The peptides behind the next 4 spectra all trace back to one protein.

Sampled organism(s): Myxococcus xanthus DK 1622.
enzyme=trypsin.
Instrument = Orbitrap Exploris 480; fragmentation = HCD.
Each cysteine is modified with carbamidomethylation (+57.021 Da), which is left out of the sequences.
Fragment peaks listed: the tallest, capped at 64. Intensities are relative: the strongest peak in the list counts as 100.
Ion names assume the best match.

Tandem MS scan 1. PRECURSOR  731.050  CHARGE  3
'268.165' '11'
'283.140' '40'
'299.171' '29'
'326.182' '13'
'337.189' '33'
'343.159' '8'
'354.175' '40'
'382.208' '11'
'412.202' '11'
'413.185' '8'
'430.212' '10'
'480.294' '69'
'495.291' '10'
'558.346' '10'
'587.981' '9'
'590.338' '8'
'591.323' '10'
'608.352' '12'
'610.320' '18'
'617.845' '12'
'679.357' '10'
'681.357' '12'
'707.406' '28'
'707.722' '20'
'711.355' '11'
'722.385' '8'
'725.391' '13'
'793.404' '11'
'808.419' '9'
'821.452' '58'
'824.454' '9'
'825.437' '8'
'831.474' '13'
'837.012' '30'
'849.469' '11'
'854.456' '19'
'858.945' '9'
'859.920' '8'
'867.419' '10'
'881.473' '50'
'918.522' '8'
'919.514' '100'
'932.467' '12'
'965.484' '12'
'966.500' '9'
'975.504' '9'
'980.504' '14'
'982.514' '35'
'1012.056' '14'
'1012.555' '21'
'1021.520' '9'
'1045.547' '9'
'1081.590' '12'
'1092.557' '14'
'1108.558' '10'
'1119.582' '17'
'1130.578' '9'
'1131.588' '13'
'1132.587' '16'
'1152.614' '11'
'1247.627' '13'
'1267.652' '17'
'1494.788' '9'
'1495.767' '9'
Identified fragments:
int(PAV) 268.165
b3 299.171
int(NLD) 343.159
int(PAVN) 382.208
b4-H2O 412.202
b4-NH3 413.185
b4 430.212
y4 480.294
int(PAVNL) 495.291
y5-NH3 591.323
y5 608.352
int(PAVNLD) 610.320
b7-H2O 679.357
b8-H2O 793.404
y16-CH4SO²⁺ 849.469
y7 854.456
y16²⁺ 881.473
y8-CH4SO 918.522
y8-NH3 965.484
y18-H2O²⁺ 966.500
y18²⁺ 975.504
y8 982.514
b10-H2O 1021.520
y9 1081.590
b11-H2O 1092.557
y10 1152.614
y11 1267.652
y13 1494.788
Proposed sequence: QLGMPAVNLDAVQM(+15.99)VQPHVK
Est. probability: 99%

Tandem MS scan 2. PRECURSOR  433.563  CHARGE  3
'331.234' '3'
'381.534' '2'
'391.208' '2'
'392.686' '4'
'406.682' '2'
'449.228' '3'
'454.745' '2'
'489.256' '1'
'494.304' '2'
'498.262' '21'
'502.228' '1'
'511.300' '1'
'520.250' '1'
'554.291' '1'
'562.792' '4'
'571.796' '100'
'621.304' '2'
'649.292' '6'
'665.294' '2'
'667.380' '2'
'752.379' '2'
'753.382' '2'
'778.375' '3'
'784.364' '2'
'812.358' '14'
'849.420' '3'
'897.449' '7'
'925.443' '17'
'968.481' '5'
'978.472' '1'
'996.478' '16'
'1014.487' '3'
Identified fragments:
y3 331.234
y9³⁺ 381.534
int(FSR) 391.208
y7²⁺ 454.745
y8-H2O²⁺ 489.256
y4 494.304
y8²⁺ 498.262
int(SREE) 502.228
int(FSRE) 520.250
y9-H2O²⁺ 562.792
y9²⁺ 571.796
y6 752.379
Proposed sequence: GVFSREEYLAK
Est. probability: 99%

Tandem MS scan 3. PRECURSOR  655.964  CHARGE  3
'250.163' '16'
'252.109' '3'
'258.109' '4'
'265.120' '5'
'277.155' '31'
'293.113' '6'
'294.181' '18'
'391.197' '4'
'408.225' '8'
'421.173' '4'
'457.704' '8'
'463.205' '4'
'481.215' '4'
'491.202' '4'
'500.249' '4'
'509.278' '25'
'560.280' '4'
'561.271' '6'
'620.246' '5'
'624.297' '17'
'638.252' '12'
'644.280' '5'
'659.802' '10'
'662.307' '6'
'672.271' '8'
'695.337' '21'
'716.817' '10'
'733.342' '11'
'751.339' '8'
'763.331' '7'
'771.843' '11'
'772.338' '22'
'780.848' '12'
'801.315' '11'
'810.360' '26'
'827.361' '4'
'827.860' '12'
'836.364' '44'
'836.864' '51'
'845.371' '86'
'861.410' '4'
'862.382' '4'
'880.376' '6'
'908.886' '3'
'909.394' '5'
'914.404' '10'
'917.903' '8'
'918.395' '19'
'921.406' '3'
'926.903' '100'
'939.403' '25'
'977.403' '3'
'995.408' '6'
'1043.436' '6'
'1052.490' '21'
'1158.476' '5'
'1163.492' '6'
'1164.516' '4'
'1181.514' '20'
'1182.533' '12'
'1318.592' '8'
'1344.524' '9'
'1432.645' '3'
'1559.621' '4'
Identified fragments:
int(NH) 252.109
int(EQ) 258.109
int(YE-CO) 265.120
b2 277.155
int(YE) 293.113
y2 294.181
y3-NH3 391.197
y3 408.225
int(YEQ) 421.173
b7²⁺ 457.704
y4 509.278
y5 624.297
y11²⁺ 659.802
y6 695.337
y12²⁺ 716.817
y13-H2O²⁺ 771.843
y13-NH3²⁺ 772.338
y13²⁺ 780.848
y7 810.360
b14-H2O²⁺ 827.860
y14-H2O²⁺ 836.364
b14²⁺ 836.864
y14²⁺ 845.371
b7 914.404
y15-H2O²⁺ 917.903
y15-NH3²⁺ 918.395
y8-H2O 921.406
y15²⁺ 926.903
y8 939.403
y9 1052.490
y10-NH3 1164.516
y10 1181.514
y11 1318.592
y12 1432.645
Proposed sequence: IYEQNHELEDADTNFK
Est. probability: 99%

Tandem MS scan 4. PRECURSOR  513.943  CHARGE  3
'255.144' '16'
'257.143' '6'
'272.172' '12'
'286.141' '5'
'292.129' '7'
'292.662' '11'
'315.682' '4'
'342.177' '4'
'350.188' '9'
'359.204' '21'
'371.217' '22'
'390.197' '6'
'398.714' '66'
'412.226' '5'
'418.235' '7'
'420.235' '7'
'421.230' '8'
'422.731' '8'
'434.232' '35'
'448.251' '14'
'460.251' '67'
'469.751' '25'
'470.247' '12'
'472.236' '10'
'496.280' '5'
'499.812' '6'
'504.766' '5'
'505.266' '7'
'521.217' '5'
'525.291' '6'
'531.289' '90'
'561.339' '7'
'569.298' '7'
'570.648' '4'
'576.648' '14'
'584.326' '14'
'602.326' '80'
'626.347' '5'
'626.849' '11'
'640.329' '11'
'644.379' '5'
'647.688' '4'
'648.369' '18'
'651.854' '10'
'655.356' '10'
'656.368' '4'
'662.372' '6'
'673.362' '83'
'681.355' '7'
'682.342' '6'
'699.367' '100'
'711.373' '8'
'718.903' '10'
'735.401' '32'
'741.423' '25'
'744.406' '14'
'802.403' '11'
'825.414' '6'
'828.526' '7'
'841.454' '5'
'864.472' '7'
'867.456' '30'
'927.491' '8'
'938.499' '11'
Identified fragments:
y2-NH3 255.144
y5-H2O²⁺ 257.143
y2 272.172
int(TSP) 286.141
y6-H2O²⁺ 292.662
y3-NH3 342.177
b6²⁺ 350.188
y3 359.204
b7-NH3²⁺ 390.197
b7²⁺ 398.714
y9-H2O²⁺ 412.226
y9²⁺ 421.230
b8²⁺ 434.232
y4 460.251
b9²⁺ 469.751
b10²⁺ 505.266
y5 531.289
y6 602.326
y7-H2O 655.356
y7 673.362
b6-H2O 681.355
b6-NH3 682.342
b6 699.367
y8 744.406
y9 841.454
b8 867.456
b9 938.499
Proposed sequence: NLKDLDPAAAATSPR
Est. probability: 99%

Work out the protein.
General secretion pathway protein E, N-terminal domain protein (MXAN_4667, Q1D3E0).

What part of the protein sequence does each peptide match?
QLGMPAVNLDAVQMVQPHVK (57-76), IYEQNHELEDADTNFK (142-157), NLKDLDPAAAATSPR (169-183), GVFSREEYLAK (238-248).

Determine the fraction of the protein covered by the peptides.
25% of the sequence (62 out of 251 residues).